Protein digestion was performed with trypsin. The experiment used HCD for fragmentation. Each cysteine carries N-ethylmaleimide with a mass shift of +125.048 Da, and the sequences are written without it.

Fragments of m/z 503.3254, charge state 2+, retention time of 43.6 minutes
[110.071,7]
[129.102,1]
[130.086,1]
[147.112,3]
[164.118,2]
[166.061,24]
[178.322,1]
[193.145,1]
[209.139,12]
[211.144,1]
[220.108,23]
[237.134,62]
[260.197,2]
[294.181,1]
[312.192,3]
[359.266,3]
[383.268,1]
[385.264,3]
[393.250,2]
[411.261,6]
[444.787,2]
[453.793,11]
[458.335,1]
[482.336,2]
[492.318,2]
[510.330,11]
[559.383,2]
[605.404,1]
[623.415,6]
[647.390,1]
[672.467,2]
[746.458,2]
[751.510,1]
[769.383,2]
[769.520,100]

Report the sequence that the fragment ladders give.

The precursor at m/z 503.3254, charge 2+, has a neutral mass of 1004.636 Da.

In the y series, reading runs from the C-terminus and begins at water plus a proton (19.018):
y1 147.112: +128.094 = K
y2 260.197: +113.085 = L/I
y3 359.266: +99.069 = V
y4 458.335: +99.069 = V
y5 559.383: +101.048 = T
y6 672.467: +113.084 = L/I
y7 769.520: +97.053 = P
Subtracting the last y ion from MH+: 236.12 = possibly H + V (order not shown)

b series | from N-terminus | start H+ (1.007):
b2 237.134: +236.127 = possibly H + V (order not shown)
b? 647.390: +410.256 = residues left unassigned
b? 746.458: +99.068 = V
Final b -> MH+ less water: 241.17 = possibly K + L/I (order not shown)

The steps fix [gap 236.127]PLTVVLK, where a mass stands for residues that they leave open. Read L as L or I.

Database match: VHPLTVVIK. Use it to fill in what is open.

- VH: calculated 236.127, observed 236.127
Whole peptide: calculated 1004.638 Da, measured 1004.636.

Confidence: confident
Peak annotations: 769.520 -> y7; 237.134 -> b2; 209.139 -> a2; 510.330 -> internal-PLTVV; 453.793 -> y8++; 110.071 -> immonium H; 623.415 -> internal-PLTVVI; 411.261 -> internal-PLTV; 385.264 -> y7++; 147.112 -> y1; 359.266 -> y3; 312.192 -> internal-PLT; 746.458 -> b7; 260.197 -> y2; 444.787 -> y8-H2O++; 559.383 -> y5; 672.467 -> y6; 129.102 -> y1-H2O; 647.390 -> b6; 458.335 -> y4; 211.144 -> internal-PL; 130.086 -> y1-NH3; 751.510 -> y7-H2O; 294.181 -> internal-PLT-H2O